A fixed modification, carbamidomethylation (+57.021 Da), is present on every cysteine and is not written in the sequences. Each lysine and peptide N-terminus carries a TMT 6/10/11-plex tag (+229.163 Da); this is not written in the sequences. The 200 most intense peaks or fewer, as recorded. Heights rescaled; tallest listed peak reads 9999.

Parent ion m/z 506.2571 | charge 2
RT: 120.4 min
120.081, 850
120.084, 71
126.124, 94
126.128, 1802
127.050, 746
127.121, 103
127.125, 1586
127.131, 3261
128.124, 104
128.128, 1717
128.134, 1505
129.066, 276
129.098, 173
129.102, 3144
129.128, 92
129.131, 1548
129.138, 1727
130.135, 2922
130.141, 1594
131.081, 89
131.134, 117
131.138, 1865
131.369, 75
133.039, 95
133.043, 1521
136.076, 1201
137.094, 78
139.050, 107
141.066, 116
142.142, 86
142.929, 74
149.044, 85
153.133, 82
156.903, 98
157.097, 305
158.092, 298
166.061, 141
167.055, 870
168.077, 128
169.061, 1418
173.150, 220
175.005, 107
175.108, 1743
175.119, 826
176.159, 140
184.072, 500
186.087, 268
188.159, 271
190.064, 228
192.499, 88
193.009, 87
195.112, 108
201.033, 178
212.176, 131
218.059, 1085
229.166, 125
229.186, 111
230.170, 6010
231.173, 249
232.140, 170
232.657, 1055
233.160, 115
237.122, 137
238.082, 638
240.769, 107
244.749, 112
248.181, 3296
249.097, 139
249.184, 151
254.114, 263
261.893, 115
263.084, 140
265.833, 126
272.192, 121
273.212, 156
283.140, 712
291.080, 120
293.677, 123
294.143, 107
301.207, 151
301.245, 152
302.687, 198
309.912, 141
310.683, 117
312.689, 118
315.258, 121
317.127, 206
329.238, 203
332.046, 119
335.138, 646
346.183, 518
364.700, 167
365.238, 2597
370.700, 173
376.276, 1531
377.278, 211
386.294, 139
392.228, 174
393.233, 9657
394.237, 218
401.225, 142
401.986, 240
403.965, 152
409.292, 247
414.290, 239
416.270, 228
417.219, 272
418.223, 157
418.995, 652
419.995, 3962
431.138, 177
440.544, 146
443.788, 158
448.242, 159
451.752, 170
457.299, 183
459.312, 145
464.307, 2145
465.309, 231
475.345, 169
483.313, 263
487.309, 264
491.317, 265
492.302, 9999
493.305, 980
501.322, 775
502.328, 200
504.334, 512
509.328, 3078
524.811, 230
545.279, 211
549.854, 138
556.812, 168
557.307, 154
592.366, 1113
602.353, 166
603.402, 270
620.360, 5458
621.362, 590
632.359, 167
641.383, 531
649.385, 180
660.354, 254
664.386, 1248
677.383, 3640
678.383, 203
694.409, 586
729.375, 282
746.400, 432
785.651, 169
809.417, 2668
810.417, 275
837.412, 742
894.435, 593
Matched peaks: y2 = 175.108; y3 = 335.138; b1 = 393.233; b2 = 492.302; b3 = 620.360; b4 = 677.383; b5 = 837.412; b6 = 894.435; y2-H2O = 157.097; y3-H2O = 317.127; b3-H2O = 602.353; b4-NH3 = 660.354; a1 = 365.238; a2 = 464.307; a3 = 592.366; a4 = 649.385; a5 = 809.417; int(QG-CO) = 158.092; int(QG) = 186.087; int(GC-CO) = 190.064; int(GC) = 218.059; immonium C(cam) = 133.043; immonium Y = 136.076; tag ion = 230.170; tag reporter = 126.124; tag reporter = 126.128; tag reporter = 127.121; tag reporter = 127.125; tag reporter = 127.131; tag reporter = 128.124; tag reporter = 128.128; tag reporter = 128.134; tag reporter = 129.128; tag reporter = 129.131; tag reporter = 129.138; tag reporter = 130.135; tag reporter = 130.141; tag reporter = 131.134; tag reporter = 131.138; tag ion isotope = 231.173; b1 isotope = 394.237; a2 isotope = 465.309; b2 isotope = 493.305; b3 isotope = 621.362; b4 isotope = 678.383; a5 isotope = 810.417
Call: YVQGCGV (very likely, 90%)
PTMs: only the fixed ones; Formula: C41[13C]4H71N10[15N]O13S; Theoretical neutral mass: 1010.5058 Da; Error: -6.1 ppm; Intensity explained: 65%; Cleavages seen: 6 of 6; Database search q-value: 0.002; From protein: Lysozyme C (LYZ, P61626); Order not fixed by the main ion series: none

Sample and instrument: Species of origin: Homo sapiens. Experimental condition: material: lung tissue; clinical group: never-smoker lung adenocarcinoma without EGFR or ALK alteration; extract: tryptic peptides, high-pH reversed-phase fraction, global proteome; fraction: 11. The protein sample was treated with trypsin for digestion. Acquired on Q Exactive with HCD.